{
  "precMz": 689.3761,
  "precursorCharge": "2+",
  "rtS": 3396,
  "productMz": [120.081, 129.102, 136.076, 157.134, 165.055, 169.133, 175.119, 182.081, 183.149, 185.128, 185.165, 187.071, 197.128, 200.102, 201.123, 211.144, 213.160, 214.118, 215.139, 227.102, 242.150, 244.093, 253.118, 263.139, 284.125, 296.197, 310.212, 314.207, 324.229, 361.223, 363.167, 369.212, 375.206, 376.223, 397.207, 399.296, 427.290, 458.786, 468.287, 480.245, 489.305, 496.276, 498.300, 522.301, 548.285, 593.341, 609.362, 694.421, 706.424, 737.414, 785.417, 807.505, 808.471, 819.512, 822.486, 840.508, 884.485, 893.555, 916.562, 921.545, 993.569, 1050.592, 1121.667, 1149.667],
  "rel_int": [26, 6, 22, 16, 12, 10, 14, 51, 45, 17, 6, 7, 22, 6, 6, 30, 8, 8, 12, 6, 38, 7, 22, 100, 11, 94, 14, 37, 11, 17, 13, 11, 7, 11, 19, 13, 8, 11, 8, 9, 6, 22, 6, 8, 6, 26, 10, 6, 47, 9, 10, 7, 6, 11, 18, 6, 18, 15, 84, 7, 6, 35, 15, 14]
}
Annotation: 182.08 y1 +Y; 253.12 y2 +A; 185.13 b2 +AL; 242.15 b3 +G; 785.42 b8; 884.49 b9 +V; 363.17 y3-H2O; 157.13 a2; 284.13 int PEG; 397.21 int PEGL; 496.28 int PEGLV; 609.36 int PEGLVI; 120.08 immonium F; 136.08 immonium Y
Suggested sequence: ALGFPEGLVIQAY (confidence 0.99)
Modifications: none
Molecular formula: C66H100N14O18
Calculated monoisotopic mass: 1376.7340 Da
Precursor error: +2.6 ppm
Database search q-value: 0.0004
Protein's organism: Homo sapiens
Observed mass: 1376.738 Da
Termini: one end was not made by the enzyme
Order not fixed by the main ion series: A1-L2, F4-L8, I10-Q11

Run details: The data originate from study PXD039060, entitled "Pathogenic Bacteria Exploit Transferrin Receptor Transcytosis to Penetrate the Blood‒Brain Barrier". The sample derives from Homo sapiens. Conditions of this sample: strain: HBMEC (human brain microvascular endothelial cells). The sample was digested using trypsin. Instrument used: Q Exactive HF. Fragmentation used: HCD.